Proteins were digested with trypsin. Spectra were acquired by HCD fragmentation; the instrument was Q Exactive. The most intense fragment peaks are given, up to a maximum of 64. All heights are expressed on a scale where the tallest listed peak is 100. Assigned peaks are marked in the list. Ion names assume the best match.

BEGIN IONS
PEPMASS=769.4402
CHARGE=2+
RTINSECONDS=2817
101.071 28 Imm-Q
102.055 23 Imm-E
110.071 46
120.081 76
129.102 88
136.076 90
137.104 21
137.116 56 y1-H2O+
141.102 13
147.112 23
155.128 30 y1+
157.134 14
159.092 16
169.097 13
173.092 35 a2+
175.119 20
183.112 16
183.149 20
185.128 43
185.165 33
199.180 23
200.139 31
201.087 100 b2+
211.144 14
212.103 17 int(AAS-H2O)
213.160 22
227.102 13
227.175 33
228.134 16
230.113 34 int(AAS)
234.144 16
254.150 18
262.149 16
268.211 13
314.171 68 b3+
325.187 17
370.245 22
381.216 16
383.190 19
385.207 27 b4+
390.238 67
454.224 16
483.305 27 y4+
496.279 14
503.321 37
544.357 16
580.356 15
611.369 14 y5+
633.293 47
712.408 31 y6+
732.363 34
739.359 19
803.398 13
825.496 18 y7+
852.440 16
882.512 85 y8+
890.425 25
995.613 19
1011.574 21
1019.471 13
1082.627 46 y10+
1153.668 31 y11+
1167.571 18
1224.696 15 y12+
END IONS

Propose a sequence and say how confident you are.
1. AELAASLGLTQTQVK[Label:13C(6)15N(2)]	0.99

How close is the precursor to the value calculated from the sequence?
The error is +3.6 ppm, given a calculated m/z of 769.4374.

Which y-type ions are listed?
y1, y4, y5, y6, y7, y8, y10, y11 and y12.

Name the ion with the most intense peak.
m/z 201.087 = b2+; the first 2 residues (AE), charge 1+.